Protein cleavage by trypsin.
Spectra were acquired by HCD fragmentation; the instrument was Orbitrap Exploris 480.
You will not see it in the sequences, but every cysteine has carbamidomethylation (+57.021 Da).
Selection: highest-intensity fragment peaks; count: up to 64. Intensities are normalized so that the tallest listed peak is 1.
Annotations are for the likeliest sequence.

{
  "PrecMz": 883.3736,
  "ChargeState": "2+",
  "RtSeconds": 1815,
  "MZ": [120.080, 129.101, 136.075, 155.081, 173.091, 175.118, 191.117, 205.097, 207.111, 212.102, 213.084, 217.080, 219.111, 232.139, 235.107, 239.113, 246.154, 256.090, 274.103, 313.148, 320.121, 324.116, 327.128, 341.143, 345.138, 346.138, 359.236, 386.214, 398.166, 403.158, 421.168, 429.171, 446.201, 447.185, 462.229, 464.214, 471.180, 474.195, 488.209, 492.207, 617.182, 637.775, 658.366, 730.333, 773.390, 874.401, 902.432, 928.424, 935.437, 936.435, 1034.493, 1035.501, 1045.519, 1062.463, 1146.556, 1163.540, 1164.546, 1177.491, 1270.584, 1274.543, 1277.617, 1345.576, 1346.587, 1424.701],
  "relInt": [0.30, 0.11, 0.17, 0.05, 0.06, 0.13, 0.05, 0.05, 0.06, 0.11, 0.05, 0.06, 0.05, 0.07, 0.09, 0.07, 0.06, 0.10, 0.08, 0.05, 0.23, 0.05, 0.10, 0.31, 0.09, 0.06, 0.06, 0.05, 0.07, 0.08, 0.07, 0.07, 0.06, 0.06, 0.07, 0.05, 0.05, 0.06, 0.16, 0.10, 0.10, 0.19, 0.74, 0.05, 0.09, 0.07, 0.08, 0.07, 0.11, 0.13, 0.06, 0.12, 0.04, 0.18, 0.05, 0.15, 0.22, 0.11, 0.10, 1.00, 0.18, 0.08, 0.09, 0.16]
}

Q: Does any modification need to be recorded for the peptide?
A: No modifications to list.

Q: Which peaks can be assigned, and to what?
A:
ion	m/z
y_1	175.12
y_2	246.15
y_3	359.24
y_6	658.37
y_7	773.39
y_8	902.43
y_9	1062.46
y_10	1177.49
y_11	1274.54
y_11^2+	637.78
y_12	1345.58
b_2	205.10
b_3	320.12
b_4	421.17
b_5	492.21
b_4-H2O	403.16
b_5-H2O	474.20
a_5	464.21
int(TA-H2O)	155.08
int(TA)	173.09
int(PD)	213.08
int(DT)	217.08
int(GDT-H2O)	256.09
int(GDT)	274.10
int(GDTA)	345.14
int(PDCED)	617.18
immonium F	120.08
y_12 isotope	1346.59

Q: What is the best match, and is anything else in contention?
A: FGDTAPDCEDPAMLAR - very likely

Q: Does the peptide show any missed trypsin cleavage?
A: No missed cleavages.

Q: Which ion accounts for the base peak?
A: m/z 1274.543 is labelled y_11, which refers to the last 11 residues (PDCEDPAMLAR), charge 1+.

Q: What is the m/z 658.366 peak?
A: m/z 658.366 is due to y_6, that is, the last 6 residues (PAMLAR), charge 1+.